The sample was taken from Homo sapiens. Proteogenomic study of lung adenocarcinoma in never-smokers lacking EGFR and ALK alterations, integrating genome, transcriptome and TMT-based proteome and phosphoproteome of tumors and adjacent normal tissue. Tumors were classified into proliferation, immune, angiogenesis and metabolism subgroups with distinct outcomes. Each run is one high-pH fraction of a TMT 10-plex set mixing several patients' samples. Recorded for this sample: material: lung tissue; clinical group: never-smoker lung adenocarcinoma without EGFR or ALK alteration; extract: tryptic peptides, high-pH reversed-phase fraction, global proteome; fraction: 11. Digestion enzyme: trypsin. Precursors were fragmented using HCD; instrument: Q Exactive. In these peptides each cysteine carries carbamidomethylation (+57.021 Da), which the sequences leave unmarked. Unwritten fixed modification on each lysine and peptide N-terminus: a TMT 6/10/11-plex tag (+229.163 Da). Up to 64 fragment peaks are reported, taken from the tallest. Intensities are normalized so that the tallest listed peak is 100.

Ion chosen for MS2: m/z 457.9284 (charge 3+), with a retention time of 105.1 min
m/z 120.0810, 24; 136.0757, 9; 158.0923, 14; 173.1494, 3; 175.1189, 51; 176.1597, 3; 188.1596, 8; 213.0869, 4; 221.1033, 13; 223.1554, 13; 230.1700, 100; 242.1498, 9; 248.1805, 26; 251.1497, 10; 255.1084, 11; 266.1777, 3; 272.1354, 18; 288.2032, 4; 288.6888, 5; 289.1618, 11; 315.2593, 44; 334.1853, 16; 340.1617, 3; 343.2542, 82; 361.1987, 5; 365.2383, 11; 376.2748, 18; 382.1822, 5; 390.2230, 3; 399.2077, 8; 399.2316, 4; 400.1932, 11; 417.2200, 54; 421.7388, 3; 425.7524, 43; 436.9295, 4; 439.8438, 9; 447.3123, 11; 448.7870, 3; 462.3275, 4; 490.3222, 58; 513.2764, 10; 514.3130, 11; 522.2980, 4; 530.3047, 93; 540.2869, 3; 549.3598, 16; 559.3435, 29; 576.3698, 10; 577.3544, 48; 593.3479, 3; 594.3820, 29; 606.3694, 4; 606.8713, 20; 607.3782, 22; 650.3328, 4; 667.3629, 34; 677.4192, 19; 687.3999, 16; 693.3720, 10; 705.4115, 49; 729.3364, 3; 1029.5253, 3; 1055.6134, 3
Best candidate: IFSQHLQNR (0.99)
PTMs: only the fixed ones | Precursor error: +0.9 ppm | Explained intensity: 72% | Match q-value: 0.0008 | Protein: Presequence protease, mitochondrial (PITRM1, Q5JRX3) | Precursor neutral mass: 1370.763 Da | Residues the ladder does not order: none
Fragment annotation: 120.0810 -> Imm-F, 158.0923 -> y1-17, 175.1189 -> y1, 223.1554 -> HL-28 internal, 230.1700 -> tag ion, 242.1498 -> LQ internal, 251.1497 -> HL internal, 272.1354 -> y2-17, 289.1618 -> y2, 315.2593 -> a1, 334.1853 -> y5(2+), 343.2542 -> b1, 399.2077 -> y3-18, 400.1932 -> y3-17, 417.2200 -> y3, 421.7388 -> b5(2+), 462.3275 -> a2, 490.3222 -> b2, 513.2764 -> y4-17, 530.3047 -> y4, 549.3598 -> a3, 559.3435 -> b3-18, 577.3544 -> b3, 650.3328 -> y5-17, 667.3629 -> y5, 677.4192 -> a4, 687.3999 -> b4-18, 705.4115 -> b4, 1029.5253 -> y8